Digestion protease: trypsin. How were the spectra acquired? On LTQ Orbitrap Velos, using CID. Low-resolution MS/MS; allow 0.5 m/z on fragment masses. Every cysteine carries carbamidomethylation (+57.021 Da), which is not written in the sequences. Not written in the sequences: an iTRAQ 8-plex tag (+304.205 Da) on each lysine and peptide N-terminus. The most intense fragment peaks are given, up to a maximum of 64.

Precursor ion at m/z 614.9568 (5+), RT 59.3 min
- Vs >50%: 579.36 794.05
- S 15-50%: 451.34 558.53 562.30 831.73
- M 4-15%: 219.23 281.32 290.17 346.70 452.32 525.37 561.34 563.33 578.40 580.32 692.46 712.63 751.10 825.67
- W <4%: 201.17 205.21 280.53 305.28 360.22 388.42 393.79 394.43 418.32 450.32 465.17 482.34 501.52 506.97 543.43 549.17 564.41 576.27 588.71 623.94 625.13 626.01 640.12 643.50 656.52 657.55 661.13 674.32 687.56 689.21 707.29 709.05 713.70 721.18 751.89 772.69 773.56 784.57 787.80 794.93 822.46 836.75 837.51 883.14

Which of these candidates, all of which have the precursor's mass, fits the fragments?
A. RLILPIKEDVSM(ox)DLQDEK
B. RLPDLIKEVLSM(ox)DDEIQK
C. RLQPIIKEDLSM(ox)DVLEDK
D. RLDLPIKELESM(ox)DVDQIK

Answer: B, RLPDLIKEVLSM(ox)DDEIQK. Ion matches (b and y): 9 for A, 20 for B, 2 for C and 14 for D.

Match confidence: almost certain, 99%
Interpreted peaks:
mz,ion
451.34,y1
579.36,y2
692.46,y3
450.32,b5^2
558.53,b9^3
751.10,b14^3
794.05,b15^3
831.73,b16^3
561.34,y2-H2O
562.30,y2-NH3
452.32,y1+i
563.33,y2-NH3+i
580.32,y2+i